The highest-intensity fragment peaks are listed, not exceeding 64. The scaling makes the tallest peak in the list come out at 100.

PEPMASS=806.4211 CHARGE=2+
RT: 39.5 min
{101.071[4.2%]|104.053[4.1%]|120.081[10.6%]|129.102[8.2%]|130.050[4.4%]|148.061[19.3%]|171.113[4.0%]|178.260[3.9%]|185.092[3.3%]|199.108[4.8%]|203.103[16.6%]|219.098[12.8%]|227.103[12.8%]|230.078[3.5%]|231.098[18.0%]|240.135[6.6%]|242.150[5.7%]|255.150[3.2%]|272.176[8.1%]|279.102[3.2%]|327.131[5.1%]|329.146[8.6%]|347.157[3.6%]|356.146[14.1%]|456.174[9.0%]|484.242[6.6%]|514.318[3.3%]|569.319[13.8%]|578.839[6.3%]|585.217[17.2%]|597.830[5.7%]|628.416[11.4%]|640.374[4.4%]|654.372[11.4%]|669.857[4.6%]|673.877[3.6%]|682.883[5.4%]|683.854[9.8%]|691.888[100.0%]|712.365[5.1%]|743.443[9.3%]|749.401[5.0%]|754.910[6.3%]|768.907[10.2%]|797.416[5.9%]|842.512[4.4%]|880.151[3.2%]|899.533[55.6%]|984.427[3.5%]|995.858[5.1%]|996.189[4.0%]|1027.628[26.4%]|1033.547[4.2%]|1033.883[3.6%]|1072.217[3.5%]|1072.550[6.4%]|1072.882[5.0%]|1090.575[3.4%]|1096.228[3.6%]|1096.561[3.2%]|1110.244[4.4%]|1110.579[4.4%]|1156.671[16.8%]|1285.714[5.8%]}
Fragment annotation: {"y2-H2O": 171.113, "int. PE-CO": 199.108, "int. PE": 227.103, "b3": 230.078, "b4": 327.131, "int. PEE": 356.146, "b5": 456.174, "int. PEEK": 484.242, "y10^2": 514.318, "y11^2": 578.839, "b6": 585.217, "y6": 628.416, "y13-H2O^2": 682.883, "b13^2": 683.854, "y13^2": 691.888, "b14^2": 712.365, "y7": 743.443, "y14^2": 749.401, "b15^2": 768.907, "precursor-H2O^2": 797.416, "y8": 842.512, "y9": 899.533, "b10": 984.427, "y10": 1027.628, "y11": 1156.671, "y12": 1285.714}
ID: GGDPEEKGVDRLLGLG
P(correct): 0.99
Modified residues: none; Calculated mass: 1610.8264 Da; Error: +0.8 ppm; Explained intensity: 59%; Protein: Multiple myeloma tumor-associated protein 2 (MMTAG2, Q9BU76); Cleavage: one end was not made by the enzyme; Order not shown by the fragments: R11-L13

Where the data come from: Species: Homo sapiens. The study examines how ACAD10 and ACAD11 metabolize 4-hydroxy fatty acids and how ACAD10 is internally cleaved during maturation. This dataset contains proteomic analysis of HA-tagged ACAD10 pulled down from HepG2 cells, used to map the internal cleavage site of ACAD10 by searching with trypsin or GluC (semi-specific) digestion settings. The sample: material: cell lysate affinity pull-down; extract: anti-HA pull-down. Enzyme: Glu-C. The fragmentation method was HCD, and the measurements were made on Orbitrap Fusion Lumos.